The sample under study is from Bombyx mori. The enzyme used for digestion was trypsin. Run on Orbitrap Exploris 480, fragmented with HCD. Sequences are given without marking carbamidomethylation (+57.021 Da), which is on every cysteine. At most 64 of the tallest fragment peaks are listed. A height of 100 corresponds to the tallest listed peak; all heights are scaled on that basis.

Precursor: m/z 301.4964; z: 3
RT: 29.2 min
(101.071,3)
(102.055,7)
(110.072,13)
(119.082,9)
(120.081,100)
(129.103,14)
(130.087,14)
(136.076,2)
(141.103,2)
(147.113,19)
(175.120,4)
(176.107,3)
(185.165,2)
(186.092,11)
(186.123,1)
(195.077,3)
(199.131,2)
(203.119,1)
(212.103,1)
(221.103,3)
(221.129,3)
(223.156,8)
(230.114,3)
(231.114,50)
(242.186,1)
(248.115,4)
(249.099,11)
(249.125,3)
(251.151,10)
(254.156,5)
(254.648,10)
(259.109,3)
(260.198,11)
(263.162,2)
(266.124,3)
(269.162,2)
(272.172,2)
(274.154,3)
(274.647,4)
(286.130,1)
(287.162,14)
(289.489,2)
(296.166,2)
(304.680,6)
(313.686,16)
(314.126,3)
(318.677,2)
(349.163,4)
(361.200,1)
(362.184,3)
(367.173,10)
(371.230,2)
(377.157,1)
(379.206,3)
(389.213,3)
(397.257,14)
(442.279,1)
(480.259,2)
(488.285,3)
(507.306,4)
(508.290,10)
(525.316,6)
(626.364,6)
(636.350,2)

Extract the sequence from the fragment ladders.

The precursor appears at m/z 301.4964 with charge 3+; its neutral mass is 901.467 Da.

y fragments, read from the C-terminus, starting with one water and one proton (19.018):
y1 147.113: +128.095 = K
y2 260.198: +113.085 = L/I
y3 397.257: +137.059 = H
y4 525.316: +128.059 = Q
y5 626.364: +101.048 = T
Last y ion to whole peptide (MH+): 276.11 = a gap that fits E + F (order open)

Combined: {276.11}TQHLK. These steps give only the mass of each gap. Any L could be I.

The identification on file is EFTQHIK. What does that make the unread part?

276.11 Da is EF, whose residues add up to 276.111.
The whole peptide comes to 901.466 Da, against 901.467 measured.

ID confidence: high
Peak identities: imm. Q at 101.071, a1 at 102.055, imm. H at 110.072, imm. F at 120.081, y1-H2O at 129.103, y1-NH3 at 130.087, y1 at 147.113, y3++ at 199.131, TQ-H2O internal at 212.103, HI-CO internal at 223.156, TQ internal at 230.114, y2-H2O at 242.186, a2 at 249.125, HI internal at 251.151, y4-NH3++ at 254.648, b2-H2O at 259.109, y2 at 260.198, y4++ at 263.162, QH internal at 266.124, y5-H2O++ at 304.680, y5++ at 313.686, TQH-H2O internal at 349.163, TQH internal at 367.173, y3 at 397.257, TQHI internal at 480.259, y4-H2O at 507.306, y4-NH3 at 508.290, y4 at 525.316, y5 at 626.364